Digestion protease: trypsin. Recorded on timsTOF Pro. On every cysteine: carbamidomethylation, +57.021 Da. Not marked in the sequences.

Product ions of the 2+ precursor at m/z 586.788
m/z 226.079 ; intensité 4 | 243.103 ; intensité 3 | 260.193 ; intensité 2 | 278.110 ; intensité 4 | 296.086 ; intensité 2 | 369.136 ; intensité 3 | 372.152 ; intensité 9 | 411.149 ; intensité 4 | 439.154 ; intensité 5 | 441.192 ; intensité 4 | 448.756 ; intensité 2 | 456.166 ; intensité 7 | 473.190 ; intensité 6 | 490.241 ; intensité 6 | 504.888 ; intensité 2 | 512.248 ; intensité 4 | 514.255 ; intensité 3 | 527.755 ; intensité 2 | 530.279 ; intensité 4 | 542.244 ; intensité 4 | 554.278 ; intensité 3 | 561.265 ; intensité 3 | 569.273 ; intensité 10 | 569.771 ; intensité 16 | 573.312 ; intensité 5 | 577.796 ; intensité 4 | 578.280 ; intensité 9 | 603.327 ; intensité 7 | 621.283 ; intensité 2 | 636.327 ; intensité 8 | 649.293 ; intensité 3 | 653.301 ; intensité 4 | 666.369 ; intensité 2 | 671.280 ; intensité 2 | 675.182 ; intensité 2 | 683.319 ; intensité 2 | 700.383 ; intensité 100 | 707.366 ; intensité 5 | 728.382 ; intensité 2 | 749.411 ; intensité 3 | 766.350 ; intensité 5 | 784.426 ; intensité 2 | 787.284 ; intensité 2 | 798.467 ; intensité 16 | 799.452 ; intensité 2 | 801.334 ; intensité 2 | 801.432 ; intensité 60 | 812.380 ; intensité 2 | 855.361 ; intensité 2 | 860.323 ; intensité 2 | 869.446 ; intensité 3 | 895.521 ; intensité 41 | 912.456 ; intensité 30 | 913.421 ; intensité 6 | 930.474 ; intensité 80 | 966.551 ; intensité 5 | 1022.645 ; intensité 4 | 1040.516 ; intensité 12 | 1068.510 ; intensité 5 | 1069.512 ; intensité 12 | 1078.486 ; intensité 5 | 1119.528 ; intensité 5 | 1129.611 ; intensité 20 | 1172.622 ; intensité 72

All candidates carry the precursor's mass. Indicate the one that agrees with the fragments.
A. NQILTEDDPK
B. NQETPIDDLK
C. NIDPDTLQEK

Option: B; peptide: NQETPIDDLK. For the b and y ions, the match counts are 1 for A, 8 for B and 0 for C.

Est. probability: 0.99
Fragment assignments:
b2-NH3: 226.079
b2: 243.103
y2: 260.193
b3: 372.152
internal PIDD: 441.192
b4-NH3: 456.166
b4: 473.190
y4: 490.241
internal PIDDL: 554.278
prec-H2O²⁺: 577.796
prec-NH3²⁺: 578.280
y5: 603.327
b6: 683.319
y6: 700.383
y7: 801.432
y8-H2O: 912.456
y8: 930.474
y9-H2O: 1040.516